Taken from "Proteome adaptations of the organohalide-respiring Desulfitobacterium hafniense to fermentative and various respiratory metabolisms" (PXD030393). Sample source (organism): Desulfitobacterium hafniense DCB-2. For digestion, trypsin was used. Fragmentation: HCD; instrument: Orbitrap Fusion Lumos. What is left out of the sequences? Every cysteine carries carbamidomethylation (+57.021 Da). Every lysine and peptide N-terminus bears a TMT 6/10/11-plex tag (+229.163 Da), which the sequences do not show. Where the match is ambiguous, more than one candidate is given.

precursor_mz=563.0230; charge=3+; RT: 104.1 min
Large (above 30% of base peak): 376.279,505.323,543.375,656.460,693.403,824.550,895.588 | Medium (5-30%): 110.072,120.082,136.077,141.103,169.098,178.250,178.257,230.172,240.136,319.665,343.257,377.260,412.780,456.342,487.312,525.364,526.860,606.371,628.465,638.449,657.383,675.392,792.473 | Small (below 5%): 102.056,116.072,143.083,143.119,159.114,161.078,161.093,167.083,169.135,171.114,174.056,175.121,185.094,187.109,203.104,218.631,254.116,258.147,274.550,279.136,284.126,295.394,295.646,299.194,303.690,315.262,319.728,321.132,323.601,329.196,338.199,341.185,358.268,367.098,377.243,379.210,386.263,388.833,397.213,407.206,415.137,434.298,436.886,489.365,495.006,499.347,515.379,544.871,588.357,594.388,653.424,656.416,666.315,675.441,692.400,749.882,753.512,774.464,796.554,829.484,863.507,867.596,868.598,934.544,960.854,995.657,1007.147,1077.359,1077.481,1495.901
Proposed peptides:
1. LLSLPAAVSTEK	99%
Modified residues: only the fixed ones
Elemental formula: C71[13C]8H137N15[15N]2O22
Monoisotopic mass: 1686.0333 Da
Error: +8.2 ppm
Matched intensity: 74%
Cleavages seen: 11 of 11
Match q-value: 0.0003
From protein: PurM-like N-terminal domain-containing protein (Dhaf_3890, B8FSB8)
Protein positions: 94-105
Taxon: Desulfitobacterium hafniense
Observed mass: 1686.047 Da
Fragment annotation: [(376.279, "y_1"), (505.323, "y_2"), (606.371, "y_3"), (303.690, "y_3 2+"), (693.403, "y_4"), (792.473, "y_5"), (863.507, "y_6"), (934.544, "y_7"), (343.257, "b_1"), (456.342, "b_2"), (543.375, "b_3"), (656.460, "b_4"), (753.512, "b_5"), (824.550, "b_6"), (895.588, "b_7"), (358.268, "y_1-H2O"), (487.312, "y_2-H2O"), (588.357, "y_3-H2O"), (675.392, "y_4-H2O"), (338.199, "y_4-H2O 2+"), (774.464, "y_5-H2O"), (525.364, "b_3-H2O"), (638.449, "b_4-H2O"), (315.262, "a_1"), (515.379, "a_3"), (628.465, "a_4"), (796.554, "a_6"), (867.596, "a_7"), (141.103, "internal PA-CO"), (143.083, "internal AA"), (143.119, "internal AV-CO"), (159.114, "internal VS-CO"), (169.098, "internal PA"), (171.114, "internal AV"), (187.109, "internal VS"), (240.136, "internal PAA"), (258.147, "internal AVS"), (102.056, "imm. E"), (230.172, "intact tag")]